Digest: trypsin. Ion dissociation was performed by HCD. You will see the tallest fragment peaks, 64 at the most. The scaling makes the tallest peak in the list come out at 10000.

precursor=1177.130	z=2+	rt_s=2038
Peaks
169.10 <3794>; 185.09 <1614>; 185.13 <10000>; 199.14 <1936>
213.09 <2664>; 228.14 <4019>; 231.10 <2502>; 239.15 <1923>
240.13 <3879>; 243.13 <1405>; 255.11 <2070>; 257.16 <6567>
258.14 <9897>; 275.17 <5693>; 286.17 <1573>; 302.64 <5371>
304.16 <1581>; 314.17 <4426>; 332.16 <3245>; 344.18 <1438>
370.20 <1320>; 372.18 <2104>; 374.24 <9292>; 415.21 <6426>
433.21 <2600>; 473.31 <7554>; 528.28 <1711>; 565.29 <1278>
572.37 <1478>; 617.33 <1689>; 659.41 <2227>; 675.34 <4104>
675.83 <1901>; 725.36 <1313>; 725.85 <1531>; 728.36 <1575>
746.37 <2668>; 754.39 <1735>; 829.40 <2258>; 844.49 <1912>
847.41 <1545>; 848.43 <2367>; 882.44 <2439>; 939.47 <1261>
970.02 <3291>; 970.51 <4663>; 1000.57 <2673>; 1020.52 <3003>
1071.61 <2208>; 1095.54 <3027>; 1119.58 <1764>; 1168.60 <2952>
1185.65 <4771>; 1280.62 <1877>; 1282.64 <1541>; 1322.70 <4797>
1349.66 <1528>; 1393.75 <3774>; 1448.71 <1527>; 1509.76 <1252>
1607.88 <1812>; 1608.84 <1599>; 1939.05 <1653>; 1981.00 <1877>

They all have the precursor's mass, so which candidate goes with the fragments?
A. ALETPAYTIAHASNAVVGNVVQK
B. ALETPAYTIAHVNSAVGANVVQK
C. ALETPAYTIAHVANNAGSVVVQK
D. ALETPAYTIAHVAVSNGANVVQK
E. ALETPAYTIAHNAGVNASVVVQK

E.

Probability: 0.99
Interpreted peaks:
275.17  y2
374.24  y3
473.31  y4
572.37  y5
659.41  y6
844.49  y8
1000.57  y10
1071.61  y11
1185.65  y12
1322.70  y13
1393.75  y14
1607.88  y16
1939.05  y19
970.02  y19^2+
185.13  b2
314.17  b3
746.37  b7
847.41  b8
1168.60  b11
1282.64  b12
1509.76  b15
257.16  y2-H2O
258.14  y2-NH3
565.29  b6-H2O
728.36  b7-H2O
829.40  b8-H2O
882.44  b18-H2O^2+
1095.54  b22-NH3^2+
286.17  a3
169.10  int. PA
199.14  int. VV
213.09  int. ET-H2O
228.14  int. VQ
231.10  int. ET
243.13  int. LE
332.16  int. PAY
344.18  int. LET
433.21  int. TPAY
617.33  int. PAYTIA
970.51  y19^2+ iso1